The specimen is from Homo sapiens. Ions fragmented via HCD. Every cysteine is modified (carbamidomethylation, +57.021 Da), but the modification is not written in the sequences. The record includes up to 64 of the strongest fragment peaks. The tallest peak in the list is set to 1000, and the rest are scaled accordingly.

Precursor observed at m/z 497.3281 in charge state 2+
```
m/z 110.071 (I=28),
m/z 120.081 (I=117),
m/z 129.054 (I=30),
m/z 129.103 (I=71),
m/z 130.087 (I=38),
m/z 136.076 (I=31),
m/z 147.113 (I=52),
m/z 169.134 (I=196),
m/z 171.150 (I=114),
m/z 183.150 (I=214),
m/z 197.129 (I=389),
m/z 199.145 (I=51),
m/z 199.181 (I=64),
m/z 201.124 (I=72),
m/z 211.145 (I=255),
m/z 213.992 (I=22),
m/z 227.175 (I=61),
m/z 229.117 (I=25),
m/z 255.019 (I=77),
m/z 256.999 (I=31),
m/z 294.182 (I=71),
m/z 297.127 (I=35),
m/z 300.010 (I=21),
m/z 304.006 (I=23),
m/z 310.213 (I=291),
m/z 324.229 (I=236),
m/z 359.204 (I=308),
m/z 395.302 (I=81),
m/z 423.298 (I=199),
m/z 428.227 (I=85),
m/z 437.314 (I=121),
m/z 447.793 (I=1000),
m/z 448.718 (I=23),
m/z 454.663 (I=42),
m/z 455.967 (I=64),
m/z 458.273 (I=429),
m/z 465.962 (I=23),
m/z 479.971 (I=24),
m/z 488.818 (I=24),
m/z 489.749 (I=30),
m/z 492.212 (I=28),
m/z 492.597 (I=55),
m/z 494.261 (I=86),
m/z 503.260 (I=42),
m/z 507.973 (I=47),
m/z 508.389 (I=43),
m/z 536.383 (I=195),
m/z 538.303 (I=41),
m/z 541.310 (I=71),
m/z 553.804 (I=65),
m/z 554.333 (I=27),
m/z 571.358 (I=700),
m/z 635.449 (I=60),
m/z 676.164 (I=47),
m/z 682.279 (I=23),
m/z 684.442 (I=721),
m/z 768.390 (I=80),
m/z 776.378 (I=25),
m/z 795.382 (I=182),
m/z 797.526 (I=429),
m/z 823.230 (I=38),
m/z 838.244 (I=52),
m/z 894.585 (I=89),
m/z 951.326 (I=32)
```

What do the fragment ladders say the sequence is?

Precursor m/z 497.3281, charge 2+, neutral mass 992.642 Da.

y ions read from the C-terminal end; the starting point is water plus a proton (19.018):
y(n) 359.204: +340.186 = an unresolved gap
y(n) 458.273: +99.069 = V
y(n) 571.358: +113.085 = L/I
y(n) 684.442: +113.084 = L/I
y(n) 797.526: +113.084 = L/I
y(n) 894.585: +97.059 = P
MH+ exceeds the last y ion by 99.06, corresponding to V

b series, reading in from the N-terminus, initial value a proton (1.007):
b2 197.129: +196.122 = a mass that would fit P + V
b3 310.213: +113.084 = L/I
b4 423.298: +113.085 = L/I
b5 536.383: +113.085 = L/I
b6 635.449: +99.066 = V
From the final b ion to the whole peptide (MH+ minus water): 340.19 = an unresolved gap

Result: VPLLLV<gap 340.186>, incomplete where a mass is shown. Leu and Ile weigh the same, so both are written L.

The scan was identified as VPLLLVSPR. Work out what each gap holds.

- SPR: calculated 340.186, observed 340.186
The whole peptide comes to 992.638 Da, against 992.642 measured.

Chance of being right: 99%
Identified fragments: a2 169.134, internal PL-28 183.150, b2 197.129, internal LL-28 199.181, internal PL 211.145, internal LL 227.175, b3 310.213, internal PLL 324.229, y3 359.204, a4 395.302, b4 423.298, internal PLLL 437.314, y8^2 447.793, y4 458.273, precursor-17^2 488.818, a5 508.389, b5 536.383, y5-17 554.333, y5 571.358, b6 635.449, y6 684.442, y7 797.526, y8 894.585